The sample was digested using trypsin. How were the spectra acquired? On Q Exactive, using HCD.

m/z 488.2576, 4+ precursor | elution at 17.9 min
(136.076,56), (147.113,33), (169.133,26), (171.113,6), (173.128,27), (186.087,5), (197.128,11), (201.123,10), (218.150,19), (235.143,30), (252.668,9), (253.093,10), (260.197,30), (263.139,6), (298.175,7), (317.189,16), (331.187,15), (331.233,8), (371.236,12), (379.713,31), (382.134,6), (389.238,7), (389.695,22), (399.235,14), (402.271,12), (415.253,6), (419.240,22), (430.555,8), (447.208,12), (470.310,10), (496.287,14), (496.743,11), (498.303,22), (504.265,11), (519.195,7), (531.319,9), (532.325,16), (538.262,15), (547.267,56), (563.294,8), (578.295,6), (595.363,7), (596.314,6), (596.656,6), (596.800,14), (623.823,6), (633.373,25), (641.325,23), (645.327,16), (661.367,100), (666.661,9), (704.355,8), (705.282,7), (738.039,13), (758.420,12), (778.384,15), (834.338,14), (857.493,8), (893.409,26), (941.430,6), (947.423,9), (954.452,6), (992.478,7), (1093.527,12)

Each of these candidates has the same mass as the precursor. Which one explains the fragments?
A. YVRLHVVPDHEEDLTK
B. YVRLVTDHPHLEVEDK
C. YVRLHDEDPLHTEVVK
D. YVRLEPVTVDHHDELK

The answer is YVRLEPVTVDHHDELK, option D. b and y ion matches: 7 for A, 6 for B, 8 for C and 26 for D.

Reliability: 99%
Matched peaks: immonium Y = 136.076; y1 = 147.113; int PV-CO = 169.133; int VT-CO = 173.128; int PV = 197.128; int VT = 201.123; a2 = 235.143; int DH = 253.093; y2 = 260.197; b2 = 263.139; int PVT = 298.175; b5(2+) = 331.187; b6(2+) = 379.713; int HDE = 382.134; y3 = 389.238; y6(2+) = 389.695; int RLE = 399.235; b3 = 419.240; y11(3+) = 430.555; y7(2+) = 447.208; int RLEP = 496.287; y8(2+) = 496.743; int VRLE = 498.303; y4 = 504.265; int HHDE = 519.195; b4 = 532.325; y9-H2O(2+) = 538.262; y9(2+) = 547.267; y14(3+) = 563.294; y15(3+) = 596.314; y10(2+) = 596.800; a5 = 633.373; y5 = 641.325; y11(2+) = 645.327; b5 = 661.367; b6 = 758.420; y6 = 778.384; b7 = 857.493; y7 = 893.409; y8 = 992.478; y9 = 1093.527